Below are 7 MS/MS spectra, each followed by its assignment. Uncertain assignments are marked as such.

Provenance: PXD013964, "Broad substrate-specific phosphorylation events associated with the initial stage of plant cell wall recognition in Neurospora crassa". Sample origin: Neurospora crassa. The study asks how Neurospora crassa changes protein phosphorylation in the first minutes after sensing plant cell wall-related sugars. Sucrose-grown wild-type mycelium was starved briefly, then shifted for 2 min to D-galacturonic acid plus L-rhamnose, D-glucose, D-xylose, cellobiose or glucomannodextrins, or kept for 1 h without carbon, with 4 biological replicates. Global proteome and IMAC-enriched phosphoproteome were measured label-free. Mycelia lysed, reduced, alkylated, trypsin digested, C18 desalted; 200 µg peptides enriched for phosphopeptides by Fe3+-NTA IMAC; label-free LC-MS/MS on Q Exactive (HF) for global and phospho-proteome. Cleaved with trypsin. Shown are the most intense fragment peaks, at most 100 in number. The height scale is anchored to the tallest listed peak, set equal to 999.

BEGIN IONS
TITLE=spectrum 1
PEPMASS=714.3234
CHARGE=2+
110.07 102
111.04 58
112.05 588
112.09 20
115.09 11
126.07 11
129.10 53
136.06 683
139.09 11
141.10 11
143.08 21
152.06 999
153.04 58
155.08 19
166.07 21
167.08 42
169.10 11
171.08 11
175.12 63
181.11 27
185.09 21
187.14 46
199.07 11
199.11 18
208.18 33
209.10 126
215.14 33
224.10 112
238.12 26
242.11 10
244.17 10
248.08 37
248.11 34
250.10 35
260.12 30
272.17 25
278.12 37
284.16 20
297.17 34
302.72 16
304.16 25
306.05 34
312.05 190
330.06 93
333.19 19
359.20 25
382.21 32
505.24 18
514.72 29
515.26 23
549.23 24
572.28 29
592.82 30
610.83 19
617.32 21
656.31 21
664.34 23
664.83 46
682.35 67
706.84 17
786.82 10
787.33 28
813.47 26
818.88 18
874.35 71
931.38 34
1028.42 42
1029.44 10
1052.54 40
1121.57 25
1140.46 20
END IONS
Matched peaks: 110.07 [immonium H] | 112.09 [immonium R-NH3] | 175.12 [y(1)] | 181.11 [a(2)] | 209.10 [b(2)] | 272.17 [y(2)] | 278.12 [b(3)-H3PO4] | 359.20 [y(3)] | 682.35 [y(6)] | 1052.54 [y(10)] | 1121.57 [y(11)-H3PO4]
Call: HAS[+79.9663]PTATPPESPR
Assignment confidence: 0.90
Molecular formula: C57H91N18O23P
Precursor error: +5.6 ppm
Bond coverage: 6 of 12
Species: Neurospora crassa
Neutral mass: 1426.632 Da
Residues whose order the peaks leave open: H1-A2, P4-T7, P8-E10

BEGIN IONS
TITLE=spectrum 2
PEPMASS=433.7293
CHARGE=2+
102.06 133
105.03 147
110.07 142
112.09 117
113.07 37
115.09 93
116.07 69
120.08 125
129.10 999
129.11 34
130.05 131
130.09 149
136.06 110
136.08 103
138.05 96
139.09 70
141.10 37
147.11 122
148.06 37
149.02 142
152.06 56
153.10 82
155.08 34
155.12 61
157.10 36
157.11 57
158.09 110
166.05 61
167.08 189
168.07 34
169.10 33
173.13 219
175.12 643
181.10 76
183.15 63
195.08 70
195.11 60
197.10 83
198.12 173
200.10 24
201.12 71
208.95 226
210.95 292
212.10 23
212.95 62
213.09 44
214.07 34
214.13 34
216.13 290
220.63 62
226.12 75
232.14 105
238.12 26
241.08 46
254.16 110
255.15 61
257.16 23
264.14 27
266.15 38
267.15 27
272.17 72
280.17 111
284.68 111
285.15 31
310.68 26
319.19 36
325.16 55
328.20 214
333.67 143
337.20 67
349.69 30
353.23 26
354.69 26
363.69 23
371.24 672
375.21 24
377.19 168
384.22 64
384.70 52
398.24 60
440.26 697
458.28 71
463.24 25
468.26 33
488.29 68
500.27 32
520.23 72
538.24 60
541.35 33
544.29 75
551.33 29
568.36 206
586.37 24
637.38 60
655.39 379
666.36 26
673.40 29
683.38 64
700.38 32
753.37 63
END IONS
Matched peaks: 112.09 [immonium R-NH3] | 129.11 [immonium R] | 157.11 [y(1)-H2O] | 158.09 [y(1)-NH3] | 173.13 [a(2)] | 175.12 [y(1)] | 201.12 [b(2)] | 220.63 [y(4)-H3PO4^2] | 257.16 [y(2)-NH3] | 284.68 [y(5)-H3PO4^2] | 325.16 [y(5)-NH3^2] | 328.20 [y(6)-H3PO4^2] | 333.67 [y(5)^2] | 353.23 [y(3)-H2O] | 371.24 [y(3)] | 377.19 [y(6)^2] | 398.24 [b(4)-H3PO4] | 440.26 [y(4)-H3PO4] | 520.23 [y(4)-H2O] | 538.24 [y(4)] | 568.36 [y(5)-H3PO4] | 655.39 [y(6)-H3PO4] | 753.37 [y(6)]
Call: LSKS[+79.9663]PVR
Assignment confidence: 0.99
Molecular formula: C34H64N11O13P
Precursor error: +2.1 ppm
Bond coverage: 5 of 6
Species: Neurospora crassa
Neutral mass: 865.444 Da
Residues whose order the peaks leave open: P5-V6

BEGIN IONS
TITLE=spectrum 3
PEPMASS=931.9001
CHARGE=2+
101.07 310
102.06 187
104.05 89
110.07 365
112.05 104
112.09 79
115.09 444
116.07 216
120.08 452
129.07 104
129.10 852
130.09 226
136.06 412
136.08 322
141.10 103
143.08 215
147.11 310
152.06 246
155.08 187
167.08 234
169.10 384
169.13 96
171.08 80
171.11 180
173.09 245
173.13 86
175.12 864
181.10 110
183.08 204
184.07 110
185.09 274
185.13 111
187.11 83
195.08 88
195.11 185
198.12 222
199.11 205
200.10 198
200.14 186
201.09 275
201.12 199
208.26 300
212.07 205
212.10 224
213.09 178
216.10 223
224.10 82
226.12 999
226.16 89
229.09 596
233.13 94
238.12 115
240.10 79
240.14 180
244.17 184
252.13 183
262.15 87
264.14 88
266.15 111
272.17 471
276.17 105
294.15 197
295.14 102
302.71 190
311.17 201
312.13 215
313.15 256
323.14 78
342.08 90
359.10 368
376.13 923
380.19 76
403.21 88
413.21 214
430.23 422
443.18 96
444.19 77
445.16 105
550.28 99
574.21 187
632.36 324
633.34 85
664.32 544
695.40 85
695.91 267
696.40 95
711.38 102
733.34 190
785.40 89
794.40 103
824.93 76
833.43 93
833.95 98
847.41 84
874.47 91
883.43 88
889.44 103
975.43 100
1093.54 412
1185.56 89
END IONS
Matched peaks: 101.07 [immonium Q] | 104.05 [immonium M] | 110.07 [immonium H] | 120.08 [immonium F] | 187.11 [y(2)-H2O] | 212.07 [b(2)-NH3] | 229.09 [b(2)] | 312.13 [b(3)-CH4SO] | 359.10 [b(3)-NH3] | 376.13 [b(3)] | 413.21 [y(4)-NH3] | 430.23 [y(4)] | 1093.54 [y(10)]
Call: NNM[+15.9949]LNS[+79.9663]PPAHFNPQSV
Assignment confidence: 0.90
Molecular formula: C76H116N23O28PS
Precursor error: +2.0 ppm
Bond coverage: 4 of 15
Species: Neurospora crassa
Neutral mass: 1861.786 Da
Residues whose order the peaks leave open: L4-S6, P7-N12, P13-V16

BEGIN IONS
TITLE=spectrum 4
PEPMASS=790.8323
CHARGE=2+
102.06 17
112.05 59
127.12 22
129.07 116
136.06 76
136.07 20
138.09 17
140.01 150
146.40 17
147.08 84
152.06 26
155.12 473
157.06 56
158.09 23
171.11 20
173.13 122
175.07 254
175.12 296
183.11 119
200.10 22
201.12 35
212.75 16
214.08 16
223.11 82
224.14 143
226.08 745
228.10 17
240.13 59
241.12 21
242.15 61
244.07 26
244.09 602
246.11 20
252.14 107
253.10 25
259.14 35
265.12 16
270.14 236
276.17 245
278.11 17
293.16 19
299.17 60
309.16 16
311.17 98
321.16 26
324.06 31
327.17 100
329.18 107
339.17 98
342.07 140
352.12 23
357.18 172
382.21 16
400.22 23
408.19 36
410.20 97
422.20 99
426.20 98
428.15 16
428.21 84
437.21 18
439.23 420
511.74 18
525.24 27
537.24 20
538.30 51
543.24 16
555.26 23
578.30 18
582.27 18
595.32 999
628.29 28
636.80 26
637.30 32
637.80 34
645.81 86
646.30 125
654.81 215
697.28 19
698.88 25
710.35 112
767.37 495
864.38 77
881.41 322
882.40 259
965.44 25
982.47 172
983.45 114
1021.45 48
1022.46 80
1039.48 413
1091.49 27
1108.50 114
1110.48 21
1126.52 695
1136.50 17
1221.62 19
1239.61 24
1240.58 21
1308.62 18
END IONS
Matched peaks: 136.07 [immonium Y] | 147.08 [a(2)] | 157.06 [b(2)-H2O] | 158.09 [y(1)-NH3] | 173.13 [int. IS-CO] | 175.07 [b(2)] | 175.12 [y(1)] | 183.11 [int. IS-H2O] | 201.12 [int. IS] | 228.10 [int. SGT-H2O] | 244.09 [b(3)-H3PO4] | 246.11 [int. SGT] | 259.14 [y(2)-NH3] | 265.12 [int. YT] | 276.17 [y(2)] | 324.06 [b(3)-H2O] | 342.07 [b(3)] | 357.18 [b(4)-H3PO4] | 422.20 [y(3)-NH3] | 439.23 [y(3)] | 538.30 [y(4)] | 595.32 [y(5)] | 654.81 [y(13)-H3PO4^2] | 710.35 [y(6)] | 767.37 [y(7)] | 864.38 [y(8)-NH3] | 881.41 [y(8)] | 965.44 [y(9)-NH3] | 982.47 [y(9)] | 1022.46 [y(10)-NH3] | 1039.48 [y(10)] | 1108.50 [y(11)-H2O] | 1126.52 [y(11)] | 1239.61 [y(12)] | 1308.62 [y(13)-H3PO4]
Call: SSS[+79.9663]ISGTNGDGVYTR
Assignment confidence: 0.98
Molecular formula: C60H98N19O29P
Precursor error: -0.9 ppm
Bond coverage: 13 of 14
Species: Neurospora crassa
Neutral mass: 1579.650 Da
Residues whose order the peaks leave open: none

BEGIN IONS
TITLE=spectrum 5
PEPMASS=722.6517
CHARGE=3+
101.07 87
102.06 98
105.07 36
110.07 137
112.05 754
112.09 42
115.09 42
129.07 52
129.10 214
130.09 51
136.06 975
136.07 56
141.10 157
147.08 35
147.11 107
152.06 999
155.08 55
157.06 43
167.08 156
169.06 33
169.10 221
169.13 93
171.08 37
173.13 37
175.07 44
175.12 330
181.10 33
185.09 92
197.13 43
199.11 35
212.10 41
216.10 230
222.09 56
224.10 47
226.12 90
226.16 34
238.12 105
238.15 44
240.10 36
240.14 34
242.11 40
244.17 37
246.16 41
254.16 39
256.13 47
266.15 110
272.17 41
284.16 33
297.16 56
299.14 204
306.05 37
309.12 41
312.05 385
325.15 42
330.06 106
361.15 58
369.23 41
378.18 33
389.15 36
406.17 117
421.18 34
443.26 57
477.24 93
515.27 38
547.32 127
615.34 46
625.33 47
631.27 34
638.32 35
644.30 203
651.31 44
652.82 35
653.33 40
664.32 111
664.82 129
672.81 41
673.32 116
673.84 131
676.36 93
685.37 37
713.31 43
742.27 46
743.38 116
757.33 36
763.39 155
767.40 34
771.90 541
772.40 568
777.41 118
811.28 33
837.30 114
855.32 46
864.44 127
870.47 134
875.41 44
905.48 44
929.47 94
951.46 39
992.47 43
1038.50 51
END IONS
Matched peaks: 102.06 [immonium E] | 112.09 [immonium R-NH3] | 175.12 [y(1)] | 547.32 [y(5)] | 638.32 [y(13)-H2O^2] | 676.36 [y(6)] | 777.41 [y(7)] | 864.44 [y(8)] | 1038.50 [y(10)]
Call: RSMTDTT[+79.9663]PASSSSTETSALR
Assignment confidence: 0.45
Close rivals: RSMTDT[+79.9663]TPASSSSTETSALR 0.15; RSMTDTTPAS[+79.9663]SSSTETSALR 0.15; RSMT[+79.9663]DTTPASSSSTETSALR 0.10
The fragments leave the site open.
Neutral mass: 2164.933 Da

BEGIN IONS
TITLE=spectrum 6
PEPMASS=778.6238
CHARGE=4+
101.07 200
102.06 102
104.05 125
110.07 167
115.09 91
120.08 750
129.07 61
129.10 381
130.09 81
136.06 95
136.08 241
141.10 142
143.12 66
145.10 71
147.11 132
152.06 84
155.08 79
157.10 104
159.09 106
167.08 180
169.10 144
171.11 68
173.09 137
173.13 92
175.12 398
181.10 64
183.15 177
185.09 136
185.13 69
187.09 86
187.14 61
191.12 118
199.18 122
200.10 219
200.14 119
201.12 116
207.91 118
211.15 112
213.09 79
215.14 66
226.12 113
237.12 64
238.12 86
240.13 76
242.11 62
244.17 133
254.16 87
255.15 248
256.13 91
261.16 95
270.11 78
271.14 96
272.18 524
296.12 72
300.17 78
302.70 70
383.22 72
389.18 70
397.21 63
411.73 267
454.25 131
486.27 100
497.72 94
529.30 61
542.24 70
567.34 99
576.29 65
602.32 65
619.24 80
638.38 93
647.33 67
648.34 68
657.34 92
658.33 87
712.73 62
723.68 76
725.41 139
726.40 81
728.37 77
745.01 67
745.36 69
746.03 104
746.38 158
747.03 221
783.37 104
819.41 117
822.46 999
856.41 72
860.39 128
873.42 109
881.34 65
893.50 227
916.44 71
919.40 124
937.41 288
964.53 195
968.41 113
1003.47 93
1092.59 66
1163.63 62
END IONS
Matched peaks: 101.07 [immonium Q] | 104.05 [immonium M] | 110.07 [immonium H] | 136.08 [immonium Y] | 175.12 [y(1)] | 181.10 [b(3)^2] | 238.12 [int. APS-H2O] | 240.13 [int. AAP] | 256.13 [int. APS] | 271.14 [int. AQA] | 383.22 [y(3)] | 411.73 [y(8)^2] | 454.25 [y(4)] | 567.34 [y(5)] | 638.38 [y(6)] | 725.41 [y(7)] | 822.46 [y(8)] | 873.42 [b(9)-CH4SO] | 893.50 [y(9)] | 919.40 [b(9)-H2O] | 937.41 [b(9)] | 964.53 [y(10)] | 1092.59 [y(11)] | 1163.63 [y(12)]
Call: KTMM[+15.9949]DGGSLPS[+79.9663]PTYTATIAQAAPSAIAAHR
Assignment confidence: 0.30
Close rivals: KTM[+15.9949]MDGGSLPS[+79.9663]PTYTATIAQAAPSAIAAHR 0.25; KTMM[+15.9949]DGGSLPSPTY[+79.9663]TATIAQAAPSAIAAHR 0.20; KTMM[+15.9949]DGGSLPSPTYTAT[+79.9663]IAQAAPSAIAAHR 0.05
The fragments leave the site open.
Neutral mass: 3110.466 Da

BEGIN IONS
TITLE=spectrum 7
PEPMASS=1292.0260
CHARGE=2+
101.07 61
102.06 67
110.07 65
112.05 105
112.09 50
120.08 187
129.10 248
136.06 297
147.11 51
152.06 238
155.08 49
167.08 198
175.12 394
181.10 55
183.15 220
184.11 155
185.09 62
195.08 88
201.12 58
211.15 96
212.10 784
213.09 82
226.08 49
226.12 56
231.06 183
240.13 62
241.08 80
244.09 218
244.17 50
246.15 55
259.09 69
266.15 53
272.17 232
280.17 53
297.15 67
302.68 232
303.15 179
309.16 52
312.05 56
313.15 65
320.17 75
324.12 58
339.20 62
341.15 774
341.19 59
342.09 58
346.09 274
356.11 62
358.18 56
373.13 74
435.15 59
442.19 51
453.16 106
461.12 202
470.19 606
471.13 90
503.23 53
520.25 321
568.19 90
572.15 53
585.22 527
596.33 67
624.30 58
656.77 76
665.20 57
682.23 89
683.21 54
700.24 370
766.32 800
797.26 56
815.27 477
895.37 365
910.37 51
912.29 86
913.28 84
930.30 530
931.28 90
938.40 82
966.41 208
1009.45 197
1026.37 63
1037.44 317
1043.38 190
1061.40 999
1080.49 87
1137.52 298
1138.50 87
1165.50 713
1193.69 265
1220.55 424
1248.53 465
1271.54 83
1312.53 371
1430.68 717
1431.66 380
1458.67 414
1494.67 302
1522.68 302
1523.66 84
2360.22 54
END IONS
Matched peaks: 101.07 [immonium Q] | 102.06 [immonium E] | 112.09 [immonium R-NH3] | 303.15 [b(2)-NH3] | 320.17 [b(2)] | 341.15 [int. PNE] | 346.09 [int. DDD] | 358.18 [int. M[+15.9949]PL] | 461.12 [int. DDDD] | 470.19 [int. PNEE] | 503.23 [b(4)-NH3] | 520.25 [b(4)] | 585.22 [int. PNEED] | 656.77 [b(11)^2] | 700.24 [int. PNEEDD] | 766.32 [b(6)] | 895.37 [b(7)] | 966.41 [b(8)] | 1009.45 [a(9)] | 1037.44 [b(9)] | 1043.38 [y(9)-H2O] | 1061.40 [y(9)] | 1165.50 [b(10)] | 1248.53 [b(11)-CH4SO] | 1271.54 [y(11)] | 1312.53 [b(11)] | 1458.67 [b(13)-CH4SO] | 1494.67 [a(13)] | 1522.68 [b(13)]
Call: YRAEMDEAAQM[+15.9949]PLPNEEDDDDL
Assignment confidence: 0.90
Molecular formula: C105H159N27O45S2
Precursor error: -1.9 ppm
Bond coverage: 9 of 21
Species: Neurospora crassa
Neutral mass: 2582.037 Da
Residues whose order the peaks leave open: Y1-R2, A3-E4, M5-D6, P12-L13, P14-L22